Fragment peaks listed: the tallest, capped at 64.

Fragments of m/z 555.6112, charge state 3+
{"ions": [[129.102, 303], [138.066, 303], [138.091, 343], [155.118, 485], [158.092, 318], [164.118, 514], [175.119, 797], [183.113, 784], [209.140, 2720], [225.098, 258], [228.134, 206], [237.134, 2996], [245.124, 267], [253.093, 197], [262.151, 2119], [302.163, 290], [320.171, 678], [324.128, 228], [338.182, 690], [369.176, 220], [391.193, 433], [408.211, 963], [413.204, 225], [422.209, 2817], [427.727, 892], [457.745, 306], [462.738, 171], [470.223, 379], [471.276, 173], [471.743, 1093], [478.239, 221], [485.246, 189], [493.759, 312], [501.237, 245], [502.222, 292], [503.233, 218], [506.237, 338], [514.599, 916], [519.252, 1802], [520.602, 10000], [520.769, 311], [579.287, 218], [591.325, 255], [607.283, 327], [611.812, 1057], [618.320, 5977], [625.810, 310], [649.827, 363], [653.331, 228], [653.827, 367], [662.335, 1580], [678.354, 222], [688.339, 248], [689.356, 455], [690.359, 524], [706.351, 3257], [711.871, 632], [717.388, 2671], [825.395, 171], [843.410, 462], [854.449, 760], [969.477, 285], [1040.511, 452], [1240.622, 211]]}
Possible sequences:
  HVM[Carbamidomethyl]SIADHVVQESR (prob. 90%)
Calculated monoisotopic mass: 1663.8100 Da | Bond coverage: 11 of 13 | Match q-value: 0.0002
Fragment matches: 158.09 = y1-NH3, 175.12 = y1, 209.14 = a2, 225.10 = internal DH-CO, 228.13 = internal VQ, 237.13 = b2, 245.12 = y2-NH3, 253.09 = internal DH, 262.15 = y2, 324.13 = internal ADH, 391.19 = y3, 427.73 = y7²⁺, 501.24 = y4-H2O, 502.22 = y4-NH3, 519.25 = y4, 611.81 = y11-H2O²⁺, 618.32 = y5, 717.39 = y6, 854.45 = y7, 969.48 = y8, 1040.51 = y9, 1240.62 = y11

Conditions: Experimental condition: method: data-dependent acquisition. Digested with trypsin. Precursors were fragmented using HCD.